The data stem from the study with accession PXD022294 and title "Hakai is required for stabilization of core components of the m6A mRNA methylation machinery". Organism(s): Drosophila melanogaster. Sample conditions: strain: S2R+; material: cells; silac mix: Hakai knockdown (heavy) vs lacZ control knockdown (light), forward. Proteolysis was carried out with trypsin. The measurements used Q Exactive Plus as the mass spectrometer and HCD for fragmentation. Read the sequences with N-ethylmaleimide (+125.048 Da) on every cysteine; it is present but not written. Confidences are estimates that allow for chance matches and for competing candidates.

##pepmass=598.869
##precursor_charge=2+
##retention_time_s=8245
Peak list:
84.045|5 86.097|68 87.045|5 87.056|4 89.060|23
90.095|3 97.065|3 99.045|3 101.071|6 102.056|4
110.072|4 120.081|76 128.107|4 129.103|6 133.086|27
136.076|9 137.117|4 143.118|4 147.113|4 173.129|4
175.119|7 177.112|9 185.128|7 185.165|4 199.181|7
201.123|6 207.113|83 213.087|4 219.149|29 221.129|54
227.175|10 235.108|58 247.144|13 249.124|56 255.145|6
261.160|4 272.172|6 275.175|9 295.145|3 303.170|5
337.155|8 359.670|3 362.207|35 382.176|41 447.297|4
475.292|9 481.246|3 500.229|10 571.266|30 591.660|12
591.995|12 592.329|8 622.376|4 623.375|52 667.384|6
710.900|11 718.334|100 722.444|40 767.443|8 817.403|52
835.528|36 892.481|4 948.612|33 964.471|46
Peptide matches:
#1 TFLIVPELVR[+10.0083], probability 0.99
Formula: C51[13C]6H95N9[15N]4O14
Calculated monoisotopic mass: 1195.7204 Da
Explained intensity: 39%
Cleavages seen: 5 of 9
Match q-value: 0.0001
Observed mass: 1195.723 Da
Identified fragments: imm(E-H2O) (84.045) | imm(L/I) (86.097) | imm(E) (102.056) | imm(F) (120.081) | y1 (185.128) | a2 (221.129) | b2 (249.124) | b3 (362.207) | a4 (447.297) | b4 (475.292) | y5 (623.375) | y6 (722.444) | y7 (835.528) | y8 (948.612)